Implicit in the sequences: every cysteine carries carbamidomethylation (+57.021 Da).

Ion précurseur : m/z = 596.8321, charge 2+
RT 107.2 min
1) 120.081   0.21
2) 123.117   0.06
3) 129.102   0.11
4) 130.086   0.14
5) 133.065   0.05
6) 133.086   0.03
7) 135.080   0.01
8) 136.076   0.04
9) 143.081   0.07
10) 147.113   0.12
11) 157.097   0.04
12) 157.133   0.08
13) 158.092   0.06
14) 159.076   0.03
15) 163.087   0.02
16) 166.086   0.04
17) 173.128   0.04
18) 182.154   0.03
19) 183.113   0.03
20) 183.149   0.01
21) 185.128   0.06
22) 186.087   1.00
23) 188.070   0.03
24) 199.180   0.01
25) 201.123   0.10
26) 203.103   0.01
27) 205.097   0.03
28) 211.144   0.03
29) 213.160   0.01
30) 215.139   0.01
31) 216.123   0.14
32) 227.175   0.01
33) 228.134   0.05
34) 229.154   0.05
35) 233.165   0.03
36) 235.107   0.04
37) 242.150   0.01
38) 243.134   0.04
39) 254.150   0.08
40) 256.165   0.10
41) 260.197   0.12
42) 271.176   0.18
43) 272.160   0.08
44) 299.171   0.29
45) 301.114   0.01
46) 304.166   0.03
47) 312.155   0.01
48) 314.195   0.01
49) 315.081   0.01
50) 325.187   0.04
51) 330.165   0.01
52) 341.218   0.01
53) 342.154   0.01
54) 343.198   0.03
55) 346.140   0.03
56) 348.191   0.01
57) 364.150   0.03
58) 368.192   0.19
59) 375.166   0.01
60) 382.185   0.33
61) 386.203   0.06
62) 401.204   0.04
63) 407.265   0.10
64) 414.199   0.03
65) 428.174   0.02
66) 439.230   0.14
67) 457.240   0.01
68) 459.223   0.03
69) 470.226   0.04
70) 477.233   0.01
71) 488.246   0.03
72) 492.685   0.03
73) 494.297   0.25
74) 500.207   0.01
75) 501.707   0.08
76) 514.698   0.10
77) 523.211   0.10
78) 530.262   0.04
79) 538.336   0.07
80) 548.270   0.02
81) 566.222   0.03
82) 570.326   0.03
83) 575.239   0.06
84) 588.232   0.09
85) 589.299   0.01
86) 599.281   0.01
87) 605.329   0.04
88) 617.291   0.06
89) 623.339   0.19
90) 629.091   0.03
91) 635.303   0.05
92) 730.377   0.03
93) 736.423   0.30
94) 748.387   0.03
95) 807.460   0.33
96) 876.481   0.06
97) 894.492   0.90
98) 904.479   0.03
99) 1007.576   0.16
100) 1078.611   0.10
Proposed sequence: (carb)-AALSALESFLK
Confidence: 90%
Chemical formula: C54H89N13O17; Protein match: DNA-dependent protein kinase catalytic subunit (PRKDC, P78527)
Marked peaks: 186.087 b2; 894.492 y8; 807.460 y7; 736.423 y6; 299.171 b3; 494.297 y4; 120.081 Imm-F; 623.339 y5; 368.192 b4-18; 271.176 a3; 1007.576 y9; 439.230 b5-18; 130.086 y1-17; 147.113 y1; 260.197 y2; 129.102 y1-18; 1078.611 y10; 201.123 internal LS; 407.265 y3; 254.150 internal ALS-18; 272.160 internal ALS; 157.133 internal AL-28; 876.481 y8-18; 158.092 a2; 386.203 b4; 185.128 internal AL; 235.107 internal SF; 605.329 y5-18; 173.128 internal LS-28; 243.134 internal LE; 401.204 internal SALE; 364.150 internal ESF; 570.326 b6; 183.113 internal LS-18; 343.198 internal ALSA; 346.140 internal ESF-18; 159.076 internal SA; 312.155 internal LES-18; 477.233 internal LESF; 457.240 b5; 348.191 internal SFL; 330.165 internal LES; 215.139 internal LE-28

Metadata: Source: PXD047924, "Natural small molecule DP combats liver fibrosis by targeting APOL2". Organism of origin: Homo sapiens. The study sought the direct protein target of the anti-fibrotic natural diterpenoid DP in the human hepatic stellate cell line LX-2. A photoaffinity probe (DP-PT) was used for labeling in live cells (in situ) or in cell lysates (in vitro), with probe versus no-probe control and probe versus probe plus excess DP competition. Recorded for this sample: strain: LX-2; material: hepatic stellate cells (live-cell labeling); comparison: 20 µM DP-PT probe versus 20 µM DP-PT probe plus 100 µM DP. Cleaved with trypsin. Which instrument and fragmentation? Q Exactive and HCD.